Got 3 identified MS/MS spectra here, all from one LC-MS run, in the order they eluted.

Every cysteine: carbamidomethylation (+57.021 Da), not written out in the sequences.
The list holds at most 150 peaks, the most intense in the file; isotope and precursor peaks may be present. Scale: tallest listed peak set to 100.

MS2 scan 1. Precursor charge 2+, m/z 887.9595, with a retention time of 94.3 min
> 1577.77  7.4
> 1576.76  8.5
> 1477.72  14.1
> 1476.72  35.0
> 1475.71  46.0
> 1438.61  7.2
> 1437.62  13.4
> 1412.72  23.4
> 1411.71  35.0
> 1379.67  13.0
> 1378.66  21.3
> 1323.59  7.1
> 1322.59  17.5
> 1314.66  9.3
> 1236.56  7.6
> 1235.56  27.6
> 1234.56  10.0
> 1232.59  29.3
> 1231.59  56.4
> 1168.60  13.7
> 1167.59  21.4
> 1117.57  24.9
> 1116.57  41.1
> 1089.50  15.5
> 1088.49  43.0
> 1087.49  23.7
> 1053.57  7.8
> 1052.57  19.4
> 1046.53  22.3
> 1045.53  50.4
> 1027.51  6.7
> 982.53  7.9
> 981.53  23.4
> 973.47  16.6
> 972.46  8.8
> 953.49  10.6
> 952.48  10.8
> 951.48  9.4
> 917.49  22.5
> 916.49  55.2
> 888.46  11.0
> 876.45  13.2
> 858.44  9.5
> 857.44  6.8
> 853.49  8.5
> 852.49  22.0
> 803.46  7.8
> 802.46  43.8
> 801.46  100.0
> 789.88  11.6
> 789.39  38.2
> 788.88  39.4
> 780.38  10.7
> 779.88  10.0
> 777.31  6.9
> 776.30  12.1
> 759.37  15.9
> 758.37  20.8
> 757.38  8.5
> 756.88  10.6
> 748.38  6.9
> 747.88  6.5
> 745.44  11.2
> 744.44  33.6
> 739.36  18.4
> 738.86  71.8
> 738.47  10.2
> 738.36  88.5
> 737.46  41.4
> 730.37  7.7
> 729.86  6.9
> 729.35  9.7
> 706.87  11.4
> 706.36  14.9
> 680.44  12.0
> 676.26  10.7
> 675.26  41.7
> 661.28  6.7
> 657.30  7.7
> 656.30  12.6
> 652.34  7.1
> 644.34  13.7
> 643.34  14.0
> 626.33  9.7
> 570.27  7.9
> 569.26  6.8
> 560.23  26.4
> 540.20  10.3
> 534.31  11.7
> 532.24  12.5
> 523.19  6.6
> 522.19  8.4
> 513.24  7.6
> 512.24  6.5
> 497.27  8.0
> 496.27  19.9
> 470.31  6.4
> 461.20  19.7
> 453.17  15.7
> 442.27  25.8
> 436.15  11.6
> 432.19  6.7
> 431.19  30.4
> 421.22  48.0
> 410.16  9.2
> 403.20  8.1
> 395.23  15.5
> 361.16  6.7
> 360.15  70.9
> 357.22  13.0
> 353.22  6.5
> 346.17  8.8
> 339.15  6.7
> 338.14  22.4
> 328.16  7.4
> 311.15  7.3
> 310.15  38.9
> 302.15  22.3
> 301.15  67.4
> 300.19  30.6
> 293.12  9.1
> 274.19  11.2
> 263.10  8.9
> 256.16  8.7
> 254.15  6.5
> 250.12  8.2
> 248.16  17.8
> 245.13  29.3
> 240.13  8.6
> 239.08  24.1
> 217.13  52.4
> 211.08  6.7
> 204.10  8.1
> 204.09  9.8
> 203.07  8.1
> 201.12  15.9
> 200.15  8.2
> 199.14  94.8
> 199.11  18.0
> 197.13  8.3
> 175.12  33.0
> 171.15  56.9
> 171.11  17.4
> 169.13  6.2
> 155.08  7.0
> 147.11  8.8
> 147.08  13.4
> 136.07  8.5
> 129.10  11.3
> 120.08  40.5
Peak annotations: 175.12 y1, 274.19 y2, 421.22 y3, 534.31 y4, 744.44 y6, 801.46 y7, 916.49 y8, 1045.53 y9, 1116.57 y10, 1231.59 y11, 1378.66 y12, 1475.71 y13, 738.36 y13^2, 1576.76 y14, 788.88 y14^2, 199.14 b2, 300.19 b3, 730.37 b7, 357.22 y3-64, 470.31 y4-64, 680.44 y6-64, 737.46 y7-64, 852.49 y8-64, 981.53 y9-64, 1027.51 y9-18, 1052.57 y10-64, 1167.59 y11-64, 1314.66 y12-64, 1411.71 y13-64, 706.36 y13-64^2, 729.35 y13-18^2, 756.88 y14-64^2, 779.88 y14-18^2, 171.15 a2, 155.08 internal GP, 171.11 internal TP-28, 199.11 internal TP, 201.12 internal VT, 217.13 internal PF-28, 245.13 internal PF, 263.10 internal FD, 328.16 internal TPF-18, 346.17 internal TPF, 360.15 internal PFD, 431.19 internal PFDA, 461.20 internal TPFD, 560.23 internal PFDAE, 675.26 internal PFDAEN(deam), 120.08 imm. F, 200.15 b2 isotope, 361.16 internal PFD isotope, 432.19 internal PFDA isotope, 676.26 internal PFDAEN(deam) isotope, 706.87 y13-64^2 isotope, 729.86 y13-18^2 isotope, 738.47 y7-64 isotope, 738.86 y13^2 isotope, 739.36 y13^2 2nd isotope, 745.44 y6 isotope, 757.38 y14-64^2 isotope, 780.38 y14-18^2 isotope, 789.39 y14^2 isotope, 789.88 y14^2 2nd isotope, 802.46 y7 isotope, 803.46 y7 2nd isotope, 853.49 y8-64 isotope, 917.49 y8 isotope, 982.53 y9-64 isotope, 1046.53 y9 isotope, 1053.57 y10-64 isotope, 1117.57 y10 isotope, 1168.60 y11-64 isotope, 1232.59 y11 isotope, 1379.67 y12 isotope, 1412.72 y13-64 isotope, 1476.72 y13 isotope, 1477.72 y13 2nd isotope, 1577.77 y14 isotope
Candidate peptides:
1. VVTPFDAEN(deam)GPLIM(ox)VR	0.99
Mass error: +4.1 ppm
Share of listed intensity explained: 68%
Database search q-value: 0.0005
From protein: C3/C5 convertase (C3, A0A2B4SDG2)
Taxon: Stylophora pistillata

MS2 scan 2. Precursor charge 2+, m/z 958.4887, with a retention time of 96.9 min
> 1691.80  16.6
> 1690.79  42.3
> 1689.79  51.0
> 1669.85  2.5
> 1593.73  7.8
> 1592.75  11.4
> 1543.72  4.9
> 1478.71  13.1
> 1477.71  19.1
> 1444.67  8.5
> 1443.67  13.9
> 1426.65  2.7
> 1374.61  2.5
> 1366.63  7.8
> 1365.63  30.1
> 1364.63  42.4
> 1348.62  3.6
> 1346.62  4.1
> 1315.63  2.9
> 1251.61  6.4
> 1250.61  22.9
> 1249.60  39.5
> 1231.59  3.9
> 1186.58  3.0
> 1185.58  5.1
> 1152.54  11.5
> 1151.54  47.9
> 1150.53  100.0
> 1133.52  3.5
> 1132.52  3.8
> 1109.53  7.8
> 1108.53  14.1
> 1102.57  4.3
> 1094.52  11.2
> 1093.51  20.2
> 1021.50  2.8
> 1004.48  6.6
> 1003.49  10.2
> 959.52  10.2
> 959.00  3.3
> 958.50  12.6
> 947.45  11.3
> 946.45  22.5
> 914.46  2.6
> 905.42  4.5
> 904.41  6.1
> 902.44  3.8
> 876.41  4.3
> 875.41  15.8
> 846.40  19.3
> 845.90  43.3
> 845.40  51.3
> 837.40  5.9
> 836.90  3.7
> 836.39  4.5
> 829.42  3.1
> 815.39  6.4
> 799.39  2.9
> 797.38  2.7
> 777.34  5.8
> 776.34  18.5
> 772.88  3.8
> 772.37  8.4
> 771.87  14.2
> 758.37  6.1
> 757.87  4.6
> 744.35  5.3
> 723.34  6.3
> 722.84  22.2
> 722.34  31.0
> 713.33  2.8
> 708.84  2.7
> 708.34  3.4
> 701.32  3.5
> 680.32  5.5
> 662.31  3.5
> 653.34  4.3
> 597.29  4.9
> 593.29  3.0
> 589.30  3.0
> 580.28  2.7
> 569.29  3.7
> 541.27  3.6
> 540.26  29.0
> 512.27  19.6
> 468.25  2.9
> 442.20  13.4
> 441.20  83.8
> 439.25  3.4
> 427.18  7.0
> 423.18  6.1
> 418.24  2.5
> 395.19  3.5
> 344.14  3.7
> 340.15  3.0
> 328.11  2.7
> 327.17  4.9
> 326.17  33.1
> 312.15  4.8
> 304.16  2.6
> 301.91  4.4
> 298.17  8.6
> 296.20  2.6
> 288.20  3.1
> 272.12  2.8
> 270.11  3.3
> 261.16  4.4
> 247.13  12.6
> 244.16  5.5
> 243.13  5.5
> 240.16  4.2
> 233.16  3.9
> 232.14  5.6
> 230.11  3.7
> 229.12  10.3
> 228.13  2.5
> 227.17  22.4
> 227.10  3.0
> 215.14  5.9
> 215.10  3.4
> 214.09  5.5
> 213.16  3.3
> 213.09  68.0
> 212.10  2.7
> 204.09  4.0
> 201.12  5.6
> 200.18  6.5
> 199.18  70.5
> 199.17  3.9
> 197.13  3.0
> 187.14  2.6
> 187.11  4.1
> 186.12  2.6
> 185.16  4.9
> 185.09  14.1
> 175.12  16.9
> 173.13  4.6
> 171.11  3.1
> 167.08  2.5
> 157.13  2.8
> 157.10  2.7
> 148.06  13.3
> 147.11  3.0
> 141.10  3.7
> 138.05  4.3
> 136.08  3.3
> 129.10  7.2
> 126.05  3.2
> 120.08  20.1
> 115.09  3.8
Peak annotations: 148.06 y1, 247.13 y2, 776.34 y6, 875.41 y7, 946.45 y8, 1093.51 y9, 1150.53 y10, 1249.60 y11, 1364.63 y12, 1477.71 y13, 1592.75 y14, 1689.79 y15, 845.40 y15^2, 227.17 b2, 439.25 b4, 1669.85 b15, 229.12 y2-18, 1132.52 y10-18, 1231.59 y11-18, 1346.62 y12-18, 836.39 y15-18^2, 199.18 a2, 129.10 internal VG-28, 157.10 internal VG, 171.11 internal AV, 185.09 internal PD-28, 187.11 internal DV-28, 213.09 internal PD, 215.10 internal DV, 272.12 internal DVG, 326.17 internal IPD, 344.14 internal DID, 441.20 internal PDID, 540.26 internal PDIDV, 597.29 internal PDIDVG, 120.08 imm. F, 200.18 a2 isotope, 214.09 internal PD isotope, 327.17 internal IPD isotope, 442.20 internal PDID isotope, 541.27 internal PDIDV isotope, 777.34 y6 isotope, 836.90 y15-18^2 isotope, 837.40 y15-18^2 2nd isotope, 845.90 y15^2 isotope, 846.40 y15^2 2nd isotope, 876.41 y7 isotope, 947.45 y8 isotope, 1094.52 y9 isotope, 1133.52 y10-18 isotope, 1151.54 y10 isotope, 1152.54 y10 2nd isotope, 1250.61 y11 isotope, 1251.61 y11 2nd isotope, 1365.63 y12 isotope, 1366.63 y12 2nd isotope, 1478.71 y13 isotope, 1690.79 y15 isotope, 1691.80 y15 2nd isotope
Candidate peptides:
1. IIPDIDVGFAVRDEEVE	0.99
Mass error: +2.8 ppm
Share of listed intensity explained: 70%
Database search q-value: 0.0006
Termini: one end was not made by the enzyme

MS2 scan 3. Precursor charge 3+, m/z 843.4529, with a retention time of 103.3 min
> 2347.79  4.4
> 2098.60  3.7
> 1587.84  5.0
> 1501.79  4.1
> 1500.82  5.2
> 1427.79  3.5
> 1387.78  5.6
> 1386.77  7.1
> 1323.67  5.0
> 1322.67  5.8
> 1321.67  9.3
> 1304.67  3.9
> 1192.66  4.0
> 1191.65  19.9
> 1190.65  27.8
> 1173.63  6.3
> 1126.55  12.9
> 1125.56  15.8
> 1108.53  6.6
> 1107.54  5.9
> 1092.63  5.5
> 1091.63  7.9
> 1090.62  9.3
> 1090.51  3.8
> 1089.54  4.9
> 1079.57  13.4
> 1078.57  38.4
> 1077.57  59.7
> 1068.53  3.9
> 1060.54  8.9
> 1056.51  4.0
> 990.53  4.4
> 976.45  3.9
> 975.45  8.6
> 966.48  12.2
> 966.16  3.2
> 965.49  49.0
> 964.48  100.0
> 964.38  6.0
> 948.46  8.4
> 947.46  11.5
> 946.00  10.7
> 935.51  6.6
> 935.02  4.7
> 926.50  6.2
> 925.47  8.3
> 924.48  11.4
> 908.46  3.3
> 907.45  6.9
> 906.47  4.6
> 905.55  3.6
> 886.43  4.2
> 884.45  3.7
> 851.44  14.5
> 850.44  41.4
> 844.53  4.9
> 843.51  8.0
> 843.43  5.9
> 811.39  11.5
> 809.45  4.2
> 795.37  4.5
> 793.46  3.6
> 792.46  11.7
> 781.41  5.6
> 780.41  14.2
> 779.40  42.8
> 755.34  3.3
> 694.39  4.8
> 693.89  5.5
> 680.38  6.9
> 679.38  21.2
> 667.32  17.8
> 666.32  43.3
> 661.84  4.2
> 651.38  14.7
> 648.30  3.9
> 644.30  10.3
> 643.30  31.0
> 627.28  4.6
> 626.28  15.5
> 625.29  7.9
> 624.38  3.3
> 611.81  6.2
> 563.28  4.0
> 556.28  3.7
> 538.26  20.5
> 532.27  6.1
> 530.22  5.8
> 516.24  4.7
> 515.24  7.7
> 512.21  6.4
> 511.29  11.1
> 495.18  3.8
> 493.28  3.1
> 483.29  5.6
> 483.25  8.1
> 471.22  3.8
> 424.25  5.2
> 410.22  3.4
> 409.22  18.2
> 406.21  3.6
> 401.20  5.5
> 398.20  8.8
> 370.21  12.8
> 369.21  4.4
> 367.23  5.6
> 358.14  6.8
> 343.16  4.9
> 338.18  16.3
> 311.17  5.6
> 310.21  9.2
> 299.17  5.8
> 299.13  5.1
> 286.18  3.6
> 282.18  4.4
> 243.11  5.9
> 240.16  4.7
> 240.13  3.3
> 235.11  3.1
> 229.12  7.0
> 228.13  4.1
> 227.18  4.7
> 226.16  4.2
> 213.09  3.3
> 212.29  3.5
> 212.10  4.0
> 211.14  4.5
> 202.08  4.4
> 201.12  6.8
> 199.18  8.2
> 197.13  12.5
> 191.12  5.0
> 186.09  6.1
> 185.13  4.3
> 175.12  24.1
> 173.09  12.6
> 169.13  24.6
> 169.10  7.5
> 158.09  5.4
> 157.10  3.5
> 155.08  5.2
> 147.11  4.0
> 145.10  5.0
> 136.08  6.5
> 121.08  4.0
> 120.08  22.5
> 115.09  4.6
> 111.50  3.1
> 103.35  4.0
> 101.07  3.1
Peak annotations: 175.12 y1, 338.18 y2, 409.22 y3, 538.26 y4, 666.32 y5, 779.40 y6, 850.44 y7, 964.48 y8, 1077.57 y9, 1190.65 y10, 1386.77 y12, 693.89 y12^2, 1500.82 y14, 1587.84 y15, 173.09 b2, 286.18 b3, 401.20 b4, 515.24 b5, 643.30 b6, 158.09 y1-17, 947.46 y8-17, 1060.54 y9-17, 1173.63 y10-17, 155.08 b2-18, 625.29 b6-18, 626.28 b6-17, 145.10 a2, 169.13 internal PV-28, 185.13 internal AI, 186.09 internal NA, 197.13 internal PV, 199.18 internal LI-28, 201.12 internal LS, 202.08 internal SGG, 212.10 internal GGP, 227.18 internal LI, 228.13 internal IN, 229.12 internal ID, 235.11 internal AY, 243.11 internal NQ, 299.13 internal SGGP, 299.17 internal INA, 310.21 internal PVL, 311.17 internal GGPV, 343.16 internal IDN, 358.14 internal DNQ, 367.23 internal GPVL, 471.22 internal IDNQ, 101.07 imm. Q, 136.08 imm. Y, 410.22 y3 isotope, 516.24 b5 isotope, 627.28 b6-17 isotope, 644.30 b6 isotope, 667.32 y5 isotope, 694.39 y12^2 isotope, 780.41 y6 isotope, 781.41 y6 2nd isotope, 851.44 y7 isotope, 948.46 y8-17 isotope, 965.49 y8 isotope, 966.48 y8 2nd isotope, 1078.57 y9 isotope, 1079.57 y9 2nd isotope, 1191.65 y10 isotope, 1192.66 y10 2nd isotope, 1387.78 y12 isotope
Candidate peptides:
1. TAIDNQLALSGGPVLINALQEAYR picked at isotope +1	0.99
Share of listed intensity explained: 64%
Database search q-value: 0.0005
From protein: Alpha collagen-like protein (M1RYL0)
Taxon: Stylophora pistillata

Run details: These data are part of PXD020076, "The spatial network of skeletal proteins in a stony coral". Sample origin: Stylophora pistillata. Sample conditions: material: skeleton (cleaned skeletal powder); treatment: BS3 cross-linking; extract: EDTA-insoluble skeletal organic matrix. Proteins were proteolysed with trypsin. The mass spectrometer was Q Exactive HF.